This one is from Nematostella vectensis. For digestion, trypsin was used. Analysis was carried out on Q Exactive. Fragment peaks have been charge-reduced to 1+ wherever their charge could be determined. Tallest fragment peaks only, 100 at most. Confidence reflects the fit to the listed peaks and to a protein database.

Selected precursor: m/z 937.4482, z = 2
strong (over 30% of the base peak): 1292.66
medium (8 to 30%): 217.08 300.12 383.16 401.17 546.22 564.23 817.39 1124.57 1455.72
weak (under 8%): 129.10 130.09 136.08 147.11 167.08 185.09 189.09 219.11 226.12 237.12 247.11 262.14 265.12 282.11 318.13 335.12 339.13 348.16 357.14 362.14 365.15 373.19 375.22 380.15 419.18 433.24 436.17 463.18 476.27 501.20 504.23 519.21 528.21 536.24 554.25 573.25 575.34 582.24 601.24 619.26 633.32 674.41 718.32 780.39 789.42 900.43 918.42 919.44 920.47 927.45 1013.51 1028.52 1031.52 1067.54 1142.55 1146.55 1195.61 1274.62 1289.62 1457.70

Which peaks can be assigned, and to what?
129.10 (y1-H2O) | 130.09 (y1-NH3) | 136.08 (Y immonium) | 147.11 (y1) | 189.09 (a2) | 217.08 (b2) | 226.12 (internal PAG) | 237.12 (internal TY-CO) | 247.11 (internal TY-H2O) | 262.14 (y2) | 265.12 (internal TY) | 300.12 (b3-H2O) | 318.13 (b3) | 373.19 (internal PAGF) | 375.22 (y3) | 401.17 (b4-H2O) | 419.18 (b4) | 476.27 (y4) | 504.23 (internal PAGFM) | 554.25 (a5) | 564.23 (b5-H2O) | 575.34 (y5) | 582.24 (b5) | 619.26 (internal PAGFMD) | 674.41 (y6) | 920.47 (y8) | 1067.54 (y9) | 1124.57 (y10) | 1195.61 (y11) | 1292.66 (y12) | 1455.72 (y13)

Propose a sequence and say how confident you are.
#1 TDTTYPAGFMDVVTIDK | 99%

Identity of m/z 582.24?
m/z: 582.24 | Ion: b5 | Description: the first 5 residues (TDTTY), charge 1+

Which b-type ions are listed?
b2, b3, b4 and b5.

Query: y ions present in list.
y1, y2, y3, y4, y5, y6, y8, y9, y10, y11, y12 and y13.